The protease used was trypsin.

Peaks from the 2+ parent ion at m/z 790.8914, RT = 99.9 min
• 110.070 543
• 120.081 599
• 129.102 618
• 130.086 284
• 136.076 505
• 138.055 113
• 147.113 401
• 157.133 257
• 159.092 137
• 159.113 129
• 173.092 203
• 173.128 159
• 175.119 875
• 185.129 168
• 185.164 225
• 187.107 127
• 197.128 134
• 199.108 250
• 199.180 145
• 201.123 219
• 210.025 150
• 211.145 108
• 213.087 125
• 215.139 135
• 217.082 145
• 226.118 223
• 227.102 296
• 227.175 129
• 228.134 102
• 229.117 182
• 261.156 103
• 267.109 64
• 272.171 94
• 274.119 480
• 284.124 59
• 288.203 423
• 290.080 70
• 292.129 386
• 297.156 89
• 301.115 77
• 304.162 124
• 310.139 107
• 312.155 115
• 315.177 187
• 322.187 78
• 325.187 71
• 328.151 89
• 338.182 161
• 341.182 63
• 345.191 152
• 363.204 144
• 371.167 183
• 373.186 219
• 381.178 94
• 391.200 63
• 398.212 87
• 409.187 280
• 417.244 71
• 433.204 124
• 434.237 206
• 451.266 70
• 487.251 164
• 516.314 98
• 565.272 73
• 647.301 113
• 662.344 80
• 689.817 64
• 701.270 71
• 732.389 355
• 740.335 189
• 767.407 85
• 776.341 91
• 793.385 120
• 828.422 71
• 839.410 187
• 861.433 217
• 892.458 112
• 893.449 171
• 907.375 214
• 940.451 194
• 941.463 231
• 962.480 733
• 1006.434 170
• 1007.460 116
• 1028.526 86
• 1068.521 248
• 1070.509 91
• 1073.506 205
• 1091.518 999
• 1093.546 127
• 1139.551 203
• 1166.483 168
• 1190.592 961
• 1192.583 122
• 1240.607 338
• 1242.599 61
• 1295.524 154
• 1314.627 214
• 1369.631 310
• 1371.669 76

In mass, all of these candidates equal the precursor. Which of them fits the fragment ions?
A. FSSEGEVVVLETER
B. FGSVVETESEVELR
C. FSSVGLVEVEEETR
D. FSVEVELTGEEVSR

Answer: B
b and y ions that find a matching peak: 2 for A, 11 for B, 1 for C and 3 for D.

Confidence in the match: 99%
Fragment annotation:
120.08 immonium F
175.12 y1
274.12 b3-H2O
288.20 y2
292.13 b3
363.20 a4
373.19 b4-H2O
391.20 b4
417.24 y3
516.31 y4
732.39 y6
861.43 y7
962.48 y8
1073.51 y9-H2O
1091.52 y9
1190.59 y10